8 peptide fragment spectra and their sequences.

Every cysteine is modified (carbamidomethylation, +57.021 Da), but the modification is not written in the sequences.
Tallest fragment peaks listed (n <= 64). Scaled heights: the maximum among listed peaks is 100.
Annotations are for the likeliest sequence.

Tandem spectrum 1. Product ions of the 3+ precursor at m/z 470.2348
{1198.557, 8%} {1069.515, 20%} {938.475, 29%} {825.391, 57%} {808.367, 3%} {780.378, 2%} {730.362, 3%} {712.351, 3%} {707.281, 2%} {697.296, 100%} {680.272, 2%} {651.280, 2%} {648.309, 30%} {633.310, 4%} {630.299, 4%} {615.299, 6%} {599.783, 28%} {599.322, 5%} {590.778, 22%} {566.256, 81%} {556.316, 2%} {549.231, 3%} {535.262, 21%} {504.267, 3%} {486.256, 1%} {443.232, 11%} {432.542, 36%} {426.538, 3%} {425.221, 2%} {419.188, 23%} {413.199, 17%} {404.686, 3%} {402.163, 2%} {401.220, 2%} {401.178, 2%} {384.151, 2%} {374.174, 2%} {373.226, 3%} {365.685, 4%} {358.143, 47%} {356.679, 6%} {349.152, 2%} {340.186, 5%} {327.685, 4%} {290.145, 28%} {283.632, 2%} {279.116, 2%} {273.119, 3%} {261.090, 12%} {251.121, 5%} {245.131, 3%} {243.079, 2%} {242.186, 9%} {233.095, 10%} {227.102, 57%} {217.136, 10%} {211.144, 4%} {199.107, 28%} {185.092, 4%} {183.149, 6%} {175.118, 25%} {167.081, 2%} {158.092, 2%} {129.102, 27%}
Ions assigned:
y(1) +R	175.118
y(2) +D	290.145
y(3) +E	419.188
y(4) +F	566.256
y(4)++	283.632
y(5) +M	697.296
y(5)++	349.152
y(6) +K	825.391
y(6)++	413.199
y(7) +L	938.475
y(8) +M	1069.515
y(8)++	535.262
y(9) +E	1198.557
y(9)++	599.783
y(10)++ +P	648.309
y(10)+++	432.542
b(2) +LP	211.144
b(3) +E	340.186
y(1)-NH3	158.092
y(2)-NH3	273.119
y(3)-H2O	401.178
y(3)-NH3	402.163
y(4)-NH3	549.231
y(5)-NH3	680.272
y(6)-NH3	808.367
y(6)-NH3++	404.686
y(9)-H2O++	590.778
a(2)	183.149
PE-CO internal	199.107
ML-CO internal	217.136
PE internal	227.102
EM-CO internal	233.095
LK internal	242.186
EM-H2O internal	243.079
ML internal	245.131
MF-CO internal	251.121
EM internal	261.090
MF internal	279.116
PEM internal	358.143
MLK internal	373.226
EML internal	374.174
MLKM internal	504.267
PEMLK internal	599.322
PEMLKM internal	730.362
Sequence: LPEMLKMFEDR, very strong

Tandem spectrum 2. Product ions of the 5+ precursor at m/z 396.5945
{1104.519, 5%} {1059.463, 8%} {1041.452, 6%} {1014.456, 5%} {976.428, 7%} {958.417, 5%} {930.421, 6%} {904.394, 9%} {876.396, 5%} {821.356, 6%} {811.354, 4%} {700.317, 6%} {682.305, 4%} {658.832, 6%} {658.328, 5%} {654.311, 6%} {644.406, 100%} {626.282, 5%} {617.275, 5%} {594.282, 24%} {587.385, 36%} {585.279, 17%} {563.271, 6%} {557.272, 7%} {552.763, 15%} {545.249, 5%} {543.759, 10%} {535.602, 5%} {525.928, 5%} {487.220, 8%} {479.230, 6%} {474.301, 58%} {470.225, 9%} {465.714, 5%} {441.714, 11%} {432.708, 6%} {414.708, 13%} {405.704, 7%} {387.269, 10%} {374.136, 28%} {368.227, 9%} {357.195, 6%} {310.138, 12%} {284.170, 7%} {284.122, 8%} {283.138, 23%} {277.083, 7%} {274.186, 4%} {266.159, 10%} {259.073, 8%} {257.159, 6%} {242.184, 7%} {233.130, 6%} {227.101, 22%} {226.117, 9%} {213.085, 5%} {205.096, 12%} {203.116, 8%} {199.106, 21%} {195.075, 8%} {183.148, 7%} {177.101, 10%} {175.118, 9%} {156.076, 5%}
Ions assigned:
y(2) +HK	284.170
y(5)++ +RLC	357.195
y(6)++ +D	414.708
y(7)++ +E	479.230
y(8) +F	1104.519
y(8)++	552.763
y(9)++ +M[Oxidation]	626.282
b(4)	487.220
y(2)-H2O	266.159
y(6)-H2O++	405.704
y(7)-H2O++	470.225
y(8)-H2O++	543.759
y(9)-CH4SO++	594.282
y(9)-H2O++	617.275
y(13)-NH3++	876.396
a(2)	183.148
Sequence: LPEM[Oxidation]LKM[Oxidation]FEDRLCHK, strong

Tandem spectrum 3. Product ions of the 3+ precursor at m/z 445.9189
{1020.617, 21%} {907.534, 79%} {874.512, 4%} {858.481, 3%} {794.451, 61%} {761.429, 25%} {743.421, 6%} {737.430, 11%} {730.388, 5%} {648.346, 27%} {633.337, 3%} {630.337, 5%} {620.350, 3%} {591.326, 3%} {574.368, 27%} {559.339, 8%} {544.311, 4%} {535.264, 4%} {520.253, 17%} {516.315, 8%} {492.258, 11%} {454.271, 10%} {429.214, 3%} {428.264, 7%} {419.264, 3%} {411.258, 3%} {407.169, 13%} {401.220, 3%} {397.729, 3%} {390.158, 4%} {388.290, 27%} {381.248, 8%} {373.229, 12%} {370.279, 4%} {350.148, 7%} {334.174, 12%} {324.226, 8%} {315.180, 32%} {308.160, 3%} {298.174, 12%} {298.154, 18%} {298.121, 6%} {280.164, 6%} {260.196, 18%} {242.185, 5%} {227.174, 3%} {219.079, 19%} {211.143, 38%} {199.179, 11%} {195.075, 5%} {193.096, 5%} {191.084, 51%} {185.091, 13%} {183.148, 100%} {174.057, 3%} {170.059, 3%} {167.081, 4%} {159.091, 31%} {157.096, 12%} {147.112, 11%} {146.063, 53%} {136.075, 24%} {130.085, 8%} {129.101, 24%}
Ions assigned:
y(1) +K	147.112
y(2) +I	260.196
y(3) +K	388.290
y(4) +W	574.368
y(5) +Y	737.430
y(6) +G	794.451
y(6)++	397.729
y(7) +L	907.534
y(7)++	454.271
y(8) +I	1020.617
y(9)++ +P	559.339
y(9)+++	373.229
b(2) +MS	219.079
b(4) +PI	429.214
y(1)-H2O	129.101
y(1)-NH3	130.085
y(2)-H2O	242.185
y(3)-H2O	370.279
b(3)-H2O	298.121
a(2)	191.084
a(4)	401.220
SP-CO internal	157.096
SP-H2O internal	167.081
PI-CO internal	183.148
SP internal	185.091
IL-CO internal	199.179
PI internal	211.143
IL internal	227.174
SPI-H2O internal	280.164
SPI internal	298.174
WK internal	315.180
PIL internal	324.226
LGY internal	334.174
YW internal	350.148
PILG internal	381.248
GYW internal	407.169
SPIL internal	411.258
WKI internal	428.264
LGYW internal	520.253
GYWK internal	535.264
PILGY internal	544.311
YWKI internal	591.326
PILGYW internal	730.388
imm Y	136.075
imm W	159.091
Sequence: MSPILGYWKIK, very strong

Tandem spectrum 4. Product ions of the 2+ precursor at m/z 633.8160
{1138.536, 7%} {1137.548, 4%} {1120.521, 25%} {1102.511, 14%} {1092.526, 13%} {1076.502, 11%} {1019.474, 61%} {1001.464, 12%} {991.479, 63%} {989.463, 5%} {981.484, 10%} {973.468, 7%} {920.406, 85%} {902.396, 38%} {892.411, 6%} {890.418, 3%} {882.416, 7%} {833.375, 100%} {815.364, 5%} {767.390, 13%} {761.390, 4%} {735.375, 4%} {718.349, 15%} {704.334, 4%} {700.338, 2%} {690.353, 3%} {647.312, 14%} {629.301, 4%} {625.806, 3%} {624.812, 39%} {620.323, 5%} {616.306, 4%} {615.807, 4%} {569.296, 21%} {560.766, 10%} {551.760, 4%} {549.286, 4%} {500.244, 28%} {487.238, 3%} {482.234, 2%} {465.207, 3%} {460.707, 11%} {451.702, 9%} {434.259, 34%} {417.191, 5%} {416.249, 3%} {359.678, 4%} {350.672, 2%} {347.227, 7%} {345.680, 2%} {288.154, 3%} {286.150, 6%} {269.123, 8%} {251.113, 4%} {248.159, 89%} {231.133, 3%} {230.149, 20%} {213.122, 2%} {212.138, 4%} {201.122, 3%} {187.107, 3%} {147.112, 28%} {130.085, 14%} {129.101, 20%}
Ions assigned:
y(1) +K	147.112
y(2) +T	248.159
y(3) +V	347.227
y(4) +S	434.259
y(5) +D	549.286
y(6) +A	620.323
y(7) +F	767.390
y(8) +D	882.416
y(9) +V	981.484
y(10)++ +R	569.296
b(2) +ER	286.150
b(4) +VD	500.244
b(5) +F	647.312
b(6) +A	718.349
b(6)++	359.678
b(7) +D	833.375
b(7)++	417.191
b(8) +S	920.406
b(8)++	460.707
b(9) +V	1019.474
b(10) +T	1120.521
b(10)++	560.766
y(1)-H2O	129.101
y(1)-NH3	130.085
y(2)-H2O	230.149
y(2)-NH3	231.133
y(4)-H2O	416.249
b(2)-NH3	269.123
b(4)-H2O	482.234
b(5)-H2O	629.301
b(6)-H2O	700.338
b(6)-H2O++	350.672
b(7)-H2O	815.364
b(8)-H2O	902.396
b(8)-H2O++	451.702
b(9)-H2O	1001.464
b(10)-H2O	1102.511
b(10)-H2O++	551.760
a(6)	690.353
a(8)	892.411
a(9)	991.479
a(10)	1092.526
parent-H2O++	624.812
SV internal	187.107
VT internal	201.122
SVT internal	288.154
Sequence: ERVDFADSVTK, very strong

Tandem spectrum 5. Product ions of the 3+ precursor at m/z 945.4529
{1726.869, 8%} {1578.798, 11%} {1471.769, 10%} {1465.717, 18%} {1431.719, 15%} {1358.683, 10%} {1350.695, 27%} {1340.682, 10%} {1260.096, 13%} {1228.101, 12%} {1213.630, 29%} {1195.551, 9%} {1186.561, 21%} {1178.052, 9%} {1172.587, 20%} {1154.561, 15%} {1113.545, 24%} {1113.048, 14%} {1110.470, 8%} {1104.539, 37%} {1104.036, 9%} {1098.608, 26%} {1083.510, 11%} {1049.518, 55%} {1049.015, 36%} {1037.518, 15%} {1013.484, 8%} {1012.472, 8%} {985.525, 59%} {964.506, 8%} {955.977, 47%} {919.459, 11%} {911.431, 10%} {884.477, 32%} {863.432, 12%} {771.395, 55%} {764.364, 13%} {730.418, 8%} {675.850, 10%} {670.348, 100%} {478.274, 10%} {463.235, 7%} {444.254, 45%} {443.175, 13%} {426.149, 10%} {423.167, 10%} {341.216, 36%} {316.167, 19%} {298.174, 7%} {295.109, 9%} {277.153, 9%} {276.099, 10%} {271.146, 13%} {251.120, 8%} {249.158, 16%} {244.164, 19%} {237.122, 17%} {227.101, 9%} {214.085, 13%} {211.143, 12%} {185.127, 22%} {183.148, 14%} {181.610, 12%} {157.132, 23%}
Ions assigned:
y(4)	444.254
y(6) +PE	670.348
y(7) +T	771.395
y(8) +L	884.477
y(9) +T	985.525
y(10) +I	1098.608
y(11) +D	1213.630
y(12) +H	1350.695
y(12)++	675.850
y(13) +D	1465.717
y(14) +L	1578.798
y(15)++ +F	863.432
y(17)++ +GQ	955.977
y(18)++ +W	1049.015
y(19)++ +Q	1113.048
y(20)++ +M[Oxidation]	1186.561
y(21)++ +F	1260.096
b(2) +AL	185.127
b(3) +M	316.167
b(4) +F	463.235
y(19)-H2O++	1104.036
y(19)-NH3++	1104.539
y(20)-CH4SO++	1154.561
y(20)-NH3++	1178.052
y(21)-CH4SO++	1228.101
a(2)	157.132
PE internal	227.101
M[Oxidation]Q internal	276.099
FM[Oxidation] internal	295.109
FM[Oxidation]Q internal	423.167
MFM[Oxidation] internal	426.149
y(18)++ iso1	1049.518
y(19)++ iso1	1113.545
Sequence: ALMFM[Oxidation]QWGQFLDHDITLTPEPATR, very strong

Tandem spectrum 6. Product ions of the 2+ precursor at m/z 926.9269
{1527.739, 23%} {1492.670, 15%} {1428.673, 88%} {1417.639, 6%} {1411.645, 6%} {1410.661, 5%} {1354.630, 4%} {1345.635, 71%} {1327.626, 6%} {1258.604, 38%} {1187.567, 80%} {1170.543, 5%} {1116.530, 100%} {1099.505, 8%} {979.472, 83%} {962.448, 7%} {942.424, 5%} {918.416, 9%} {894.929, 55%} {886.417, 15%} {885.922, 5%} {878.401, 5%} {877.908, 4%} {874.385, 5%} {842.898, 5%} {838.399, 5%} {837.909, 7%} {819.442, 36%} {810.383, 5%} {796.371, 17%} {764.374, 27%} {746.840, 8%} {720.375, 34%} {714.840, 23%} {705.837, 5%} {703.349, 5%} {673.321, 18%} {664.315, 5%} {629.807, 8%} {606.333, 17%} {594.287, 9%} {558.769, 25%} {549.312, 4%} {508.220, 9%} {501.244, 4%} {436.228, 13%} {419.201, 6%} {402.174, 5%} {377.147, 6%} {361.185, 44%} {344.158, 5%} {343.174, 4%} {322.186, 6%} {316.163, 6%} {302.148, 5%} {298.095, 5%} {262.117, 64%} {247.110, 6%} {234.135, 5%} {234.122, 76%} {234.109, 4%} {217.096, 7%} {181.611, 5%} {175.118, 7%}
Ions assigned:
y(1) +R	175.118
y(2) +F	322.186
y(3) +N	436.228
y(4) +L	549.312
y(5) +G	606.333
y(6) +N	720.375
y(7) +V	819.442
y(8) +C	979.472
y(9) +H	1116.530
y(9)++	558.769
y(10) +A	1187.567
y(10)++	594.287
y(11) +A	1258.604
y(11)++	629.807
y(12) +S	1345.635
y(12)++	673.321
y(13) +M[Oxidation]	1492.670
y(13)++	746.840
y(14)++ +V	796.371
b(2) +NF	262.117
b(3) +V	361.185
b(4) +M[Oxidation]	508.220
b(8)	874.385
b(13)	1417.639
y(3)-NH3	419.201
y(6)-NH3	703.349
y(8)-NH3	962.448
y(9)-NH3	1099.505
y(10)-NH3	1170.543
y(12)-H2O	1327.626
y(12)-H2O++	664.315
y(13)-CH4SO	1428.673
y(13)-CH4SO++	714.840
y(14)-CH4SO	1527.739
y(14)-CH4SO++	764.374
b(3)-H2O	343.174
b(3)-NH3	344.158
b(8)-CH4SO	810.383
a(2)	234.122
parent-CH4SO++	894.929
parent-NH3++	918.416
VM[Oxidation] internal	247.110
HC internal	298.095
M[Oxidation]SAA internal	377.147
Sequence: NFVM[Oxidation]SAAHCVNGLNFR, very strong

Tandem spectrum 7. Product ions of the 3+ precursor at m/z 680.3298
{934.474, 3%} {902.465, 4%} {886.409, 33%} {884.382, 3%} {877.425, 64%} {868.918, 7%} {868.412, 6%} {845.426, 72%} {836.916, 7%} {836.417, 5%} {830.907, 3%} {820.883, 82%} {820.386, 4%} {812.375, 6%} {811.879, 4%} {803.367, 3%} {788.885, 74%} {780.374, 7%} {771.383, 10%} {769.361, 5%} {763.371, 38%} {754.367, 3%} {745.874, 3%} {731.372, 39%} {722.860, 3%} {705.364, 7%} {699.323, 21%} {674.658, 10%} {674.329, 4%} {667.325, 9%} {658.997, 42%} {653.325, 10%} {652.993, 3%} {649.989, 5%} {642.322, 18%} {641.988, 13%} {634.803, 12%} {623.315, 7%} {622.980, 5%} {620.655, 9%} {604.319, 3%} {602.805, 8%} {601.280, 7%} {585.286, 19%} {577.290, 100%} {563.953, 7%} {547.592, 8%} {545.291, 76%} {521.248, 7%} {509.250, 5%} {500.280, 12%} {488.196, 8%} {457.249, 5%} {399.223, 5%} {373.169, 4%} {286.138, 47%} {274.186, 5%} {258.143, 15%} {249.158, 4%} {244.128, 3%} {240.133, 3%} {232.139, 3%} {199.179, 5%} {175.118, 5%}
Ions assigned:
y(1) +R	175.118
y(2) +G	232.139
y(5) +AAM[Oxidation]	521.248
y(7) +TF	769.361
y(8) +D	884.382
y(10)++ +LR	577.290
y(11)++ +D	634.803
y(12)++ +E	699.323
y(13)++ +K	763.371
y(14)++ +D	820.883
y(15)++ +I	877.425
y(15)+++	585.286
y(16)+++ +I	622.980
y(17)+++ +G	641.988
b(3) +DGI	286.138
b(4) +I	399.223
b(7) +DKE	771.383
b(8) +D	886.409
b(15)++	830.907
y(5)-CH4SO	457.249
y(6)-CH4SO	604.319
y(7)-CH4SO	705.364
y(8)-CH4SO	820.386
y(10)-CH4SO++	545.291
y(11)-CH4SO++	602.805
y(12)-CH4SO++	667.325
y(13)-CH4SO++	731.372
y(14)-CH4SO++	788.885
y(14)-H2O++	811.879
y(14)-NH3++	812.375
y(15)-CH4SO++	845.426
y(15)-NH3++	868.918
a(3)	258.143
parent-CH4SO+++	658.997
parent-H2O+++	674.329
parent-NH3+++	674.658
DK internal	244.128
DKE internal	373.169
DKED internal	488.196
y(16)+++ iso1	623.315
y(17)+++ iso1	642.322
Sequence: DGIIDKEDLRDTFAAM[Oxidation]GR, very strong

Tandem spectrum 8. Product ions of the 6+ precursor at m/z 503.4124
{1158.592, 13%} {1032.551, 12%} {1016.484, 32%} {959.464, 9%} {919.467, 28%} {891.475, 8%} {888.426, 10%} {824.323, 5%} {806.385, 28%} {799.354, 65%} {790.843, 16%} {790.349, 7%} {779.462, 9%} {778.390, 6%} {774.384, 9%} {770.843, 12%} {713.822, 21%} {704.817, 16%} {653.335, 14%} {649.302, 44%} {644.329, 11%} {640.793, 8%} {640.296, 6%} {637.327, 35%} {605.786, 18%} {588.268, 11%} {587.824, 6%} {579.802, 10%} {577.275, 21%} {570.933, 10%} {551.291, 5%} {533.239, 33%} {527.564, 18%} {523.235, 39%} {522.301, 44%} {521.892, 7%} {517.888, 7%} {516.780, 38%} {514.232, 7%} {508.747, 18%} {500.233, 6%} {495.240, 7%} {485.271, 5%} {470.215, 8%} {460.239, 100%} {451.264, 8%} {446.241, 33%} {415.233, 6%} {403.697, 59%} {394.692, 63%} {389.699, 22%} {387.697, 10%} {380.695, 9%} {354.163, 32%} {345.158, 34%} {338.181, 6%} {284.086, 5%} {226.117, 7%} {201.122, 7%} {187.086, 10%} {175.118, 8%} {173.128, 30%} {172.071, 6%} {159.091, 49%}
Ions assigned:
y(1) +R	175.118
y(2) +Y	338.181
y(3) +L	451.264
y(4) +A	522.301
y(5) +D	637.327
y(6) +H	774.384
y(6)++	387.697
y(7) +N	888.426
y(8) +A	959.464
y(9) +G	1016.484
y(9)++	508.747
y(10)++ +H	577.275
y(11)++ +G	605.786
y(12)++ +S	649.302
y(13)++ +E	713.822
y(14)++ +N	770.843
y(14)+++	514.232
y(15)++ +G	799.354
y(15)+++	533.239
y(16)+++ +L	570.933
b(4)	523.235
b(6)++ +PS	354.163
b(7) +V	806.385
b(7)++	403.697
b(8) +I	919.467
b(8)++	460.239
b(9) +I	1032.551
b(9)++	516.780
b(11)++ +WS	653.335
y(9)-NH3++	500.233
y(12)-H2O++	640.296
y(12)-NH3++	640.793
y(13)-H2O++	704.817
y(15)-H2O++	790.349
y(15)-NH3++	790.843
b(6)-H2O++	345.158
b(7)-H2O++	394.692
b(11)-H2O++	644.329
a(4)	495.240
a(7)	778.390
a(8)	891.475
GN internal	172.071
SL-CO internal	173.128
SL internal	201.122
imm W	159.091
Sequence: DRNHPSVIIWSLGNESGHGANHDALYR, very strong

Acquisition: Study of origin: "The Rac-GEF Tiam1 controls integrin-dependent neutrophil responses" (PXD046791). The analysed material came from Mus musculus. Experimental condition: material: neutrophils; treatment: fMLP; bait GST-Rac1-G15A; extract: GST-Rac1-G15A pull-down, high-pH reversed-phase fractions. For digestion, trypsin was used. Fragmentation: HCD; instrument: Orbitrap Fusion Lumos.